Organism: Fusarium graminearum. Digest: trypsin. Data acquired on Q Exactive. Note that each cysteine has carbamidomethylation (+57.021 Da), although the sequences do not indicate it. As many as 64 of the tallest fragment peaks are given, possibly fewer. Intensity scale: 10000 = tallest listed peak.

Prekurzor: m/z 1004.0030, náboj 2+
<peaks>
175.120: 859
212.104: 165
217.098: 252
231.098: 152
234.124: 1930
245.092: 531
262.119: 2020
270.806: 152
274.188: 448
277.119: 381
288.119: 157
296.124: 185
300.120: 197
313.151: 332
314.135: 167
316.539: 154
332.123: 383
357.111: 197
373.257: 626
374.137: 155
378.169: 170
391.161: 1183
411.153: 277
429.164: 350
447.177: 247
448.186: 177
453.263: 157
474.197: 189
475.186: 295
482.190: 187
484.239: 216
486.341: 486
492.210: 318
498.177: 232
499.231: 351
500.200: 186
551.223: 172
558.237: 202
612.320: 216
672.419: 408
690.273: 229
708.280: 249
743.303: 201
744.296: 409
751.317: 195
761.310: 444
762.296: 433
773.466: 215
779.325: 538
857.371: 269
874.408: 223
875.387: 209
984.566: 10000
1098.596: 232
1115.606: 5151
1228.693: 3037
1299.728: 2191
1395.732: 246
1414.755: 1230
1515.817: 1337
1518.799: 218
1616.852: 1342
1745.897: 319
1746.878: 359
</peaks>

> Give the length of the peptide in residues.
Length: 17 residues.

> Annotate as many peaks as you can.
175.12: y(1)+ +R
274.19: y(2)+ +V
373.26: y(3)+ +V
486.34: y(4)+ +I
672.42: y(5)+ +W
773.47: y(6)+ +T
984.57: y(8)+ +PN
1115.61: y(9)+ +M
1228.69: y(10)+ +L
1299.73: y(11)+ +A
1414.76: y(12)+ +D
1515.82: y(13)+ +T
1616.85: y(14)+ +T
1745.90: y(15)+ +E
262.12: b(2)+ +NF
391.16: b(3)+ +E
492.21: b(4)+ +T
708.28: b(6)+ +TD
779.33: b(7)+ +A
245.09: b(2)-NH3+
374.14: b(3)-NH3+
474.20: b(4)-H2O+
475.19: b(4)-NH3+
690.27: b(6)-H2O+
761.31: b(7)-H2O+
762.30: b(7)-NH3+
875.39: b(8)-NH3+
234.12: a(2)+
212.10: int PN
231.10: int ET
277.12: int FE
288.12: int TDA
313.15: int PNT
378.17: int FET
447.18: int ETTD
499.23: int PNTW
612.32: int PNTWI

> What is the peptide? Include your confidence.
{"NFETTDALMPNTWIVVR": 0.99}